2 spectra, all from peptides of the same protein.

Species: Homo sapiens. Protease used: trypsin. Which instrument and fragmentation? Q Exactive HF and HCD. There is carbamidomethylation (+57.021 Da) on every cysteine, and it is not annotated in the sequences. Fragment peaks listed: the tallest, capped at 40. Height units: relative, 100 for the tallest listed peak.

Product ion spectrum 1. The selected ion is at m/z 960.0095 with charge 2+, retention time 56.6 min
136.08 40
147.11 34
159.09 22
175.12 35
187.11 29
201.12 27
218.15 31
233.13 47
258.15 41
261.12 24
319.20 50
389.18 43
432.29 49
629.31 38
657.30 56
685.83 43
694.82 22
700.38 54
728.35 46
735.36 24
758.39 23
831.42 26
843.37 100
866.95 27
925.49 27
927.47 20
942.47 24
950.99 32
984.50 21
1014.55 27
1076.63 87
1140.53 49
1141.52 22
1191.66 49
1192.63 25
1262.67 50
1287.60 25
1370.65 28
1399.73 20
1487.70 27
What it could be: {"SVAFDHADPSIFTVLTAK": "99%"}
Fragment annotation:
147.11  y(1)
218.15  y(2)
319.20  y(3)
432.29  y(4)
1076.63  y(10)
1191.66  y(11)
1399.73  y(13)
700.38  y(13)++
831.42  y(15)++
866.95  y(16)++
187.11  b(2)
258.15  b(3)
657.30  b(6)
728.35  b(7)
843.37  b(8)
1140.53  b(11)
1287.60  b(12)
694.82  b(13)++
1487.70  b(14)
201.12  y(2)-NH3
1370.65  b(13)-H2O
685.83  b(13)-H2O++
735.36  b(14)-H2O++
950.99  parent-H2O++

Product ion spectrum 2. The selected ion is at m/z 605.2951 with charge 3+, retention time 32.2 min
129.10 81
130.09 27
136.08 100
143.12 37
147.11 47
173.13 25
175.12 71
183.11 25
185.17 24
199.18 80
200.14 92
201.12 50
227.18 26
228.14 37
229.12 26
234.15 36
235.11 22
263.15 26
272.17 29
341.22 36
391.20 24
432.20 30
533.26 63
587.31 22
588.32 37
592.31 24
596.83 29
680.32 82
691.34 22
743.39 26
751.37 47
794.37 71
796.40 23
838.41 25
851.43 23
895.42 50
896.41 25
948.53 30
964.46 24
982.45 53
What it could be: {"NLYAEQLSGSAFTCPR": "99%"}
Fragment annotation:
175.12  y(1)
272.17  y(2)
432.20  y(3)
533.26  y(4)
680.32  y(5)
751.37  y(6)
895.42  y(8)
982.45  y(9)
228.14  b(2)
391.20  b(3)
200.14  a(2)
173.13  LS-CO internal
183.11  LS-H2O internal
201.12  LS internal
235.11  YA internal
136.08  immonium Y

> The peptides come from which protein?
Homogentisate 1,2-dioxygenase (HGD, Q93099).

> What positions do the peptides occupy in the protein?
NLYAEQLSGSAFTCPR (38-53), SVAFDHADPSIFTVLTAK (287-304).

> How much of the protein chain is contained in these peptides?
Sequence coverage: 34/445 residues, 8%.